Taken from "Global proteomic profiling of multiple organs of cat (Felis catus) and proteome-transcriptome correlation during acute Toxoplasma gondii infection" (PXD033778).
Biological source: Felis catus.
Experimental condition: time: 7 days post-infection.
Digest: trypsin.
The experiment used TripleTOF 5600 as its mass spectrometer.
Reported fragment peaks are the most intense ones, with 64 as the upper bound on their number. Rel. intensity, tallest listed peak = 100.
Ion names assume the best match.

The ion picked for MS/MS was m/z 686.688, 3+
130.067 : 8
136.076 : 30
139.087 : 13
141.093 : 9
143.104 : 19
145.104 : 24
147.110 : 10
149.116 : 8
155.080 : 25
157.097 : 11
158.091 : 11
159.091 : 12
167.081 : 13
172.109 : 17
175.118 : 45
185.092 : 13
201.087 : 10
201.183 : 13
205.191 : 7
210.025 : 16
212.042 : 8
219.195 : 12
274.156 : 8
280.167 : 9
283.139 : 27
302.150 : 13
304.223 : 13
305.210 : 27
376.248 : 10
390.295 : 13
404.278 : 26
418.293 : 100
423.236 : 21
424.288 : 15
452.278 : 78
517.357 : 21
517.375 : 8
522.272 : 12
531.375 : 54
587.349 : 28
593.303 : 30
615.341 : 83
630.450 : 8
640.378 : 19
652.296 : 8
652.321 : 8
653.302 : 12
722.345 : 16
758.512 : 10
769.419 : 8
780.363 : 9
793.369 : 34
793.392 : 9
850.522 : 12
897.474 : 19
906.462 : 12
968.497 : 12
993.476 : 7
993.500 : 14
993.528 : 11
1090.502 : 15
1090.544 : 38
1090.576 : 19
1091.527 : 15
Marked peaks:
* 615.341 = b2
* 452.278 = b1
* 175.118 = y1
* 1090.544 = y10
* 136.076 = imm Y
* 593.303 = y5
* 587.349 = a2
* 283.139 = int PGQ
* 305.210 = whole tag
* 897.474 = b5
* 722.345 = y6
* 424.288 = a1
* 993.500 = y9
* 968.497 = b6
* 906.462 = y8
* 522.272 = y4
* 158.091 = y1-NH3
* 793.392 = y7
* 769.419 = b4
Assignment: (itraq8)-FYPGQAPSLAEAFAER - near certain
Calculated mass: 2057.0525 Da
Intensity explained: 41%
Bonds covered: 12 of 15
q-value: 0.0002
Species: Felis catus
Neutral mass: 2057.042 Da
Order not fixed by the main ion series: P3-G4, F13-E15